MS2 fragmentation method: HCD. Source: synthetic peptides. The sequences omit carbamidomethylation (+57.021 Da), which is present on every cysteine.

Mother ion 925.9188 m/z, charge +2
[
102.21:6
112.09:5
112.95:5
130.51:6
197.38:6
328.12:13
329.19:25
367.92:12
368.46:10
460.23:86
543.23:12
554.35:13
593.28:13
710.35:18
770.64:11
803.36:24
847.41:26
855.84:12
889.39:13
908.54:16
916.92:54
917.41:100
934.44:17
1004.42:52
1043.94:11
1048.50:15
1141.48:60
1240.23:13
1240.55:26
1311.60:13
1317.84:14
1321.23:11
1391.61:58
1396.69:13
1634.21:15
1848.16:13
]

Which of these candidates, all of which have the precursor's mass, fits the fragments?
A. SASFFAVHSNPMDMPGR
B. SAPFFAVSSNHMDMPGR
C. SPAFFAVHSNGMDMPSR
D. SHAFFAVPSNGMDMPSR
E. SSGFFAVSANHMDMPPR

Result: A, SASFFAVHSNPMDMPGR. Tally of matched b and y ions: 13 for A, 3 for B, 0 for C, 0 for D and 0 for E.

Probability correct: 99%
Peak labels:
917.41	y8
460.23	y4
1141.48	y10
1391.61	b13
916.92	prec-18^2
1004.42	y9
1240.55	y11
847.41	b8
329.19	y3
803.36	y7
710.35	b7
934.44	b9
1048.50	b10
1311.60	y12
112.09	imm. R-17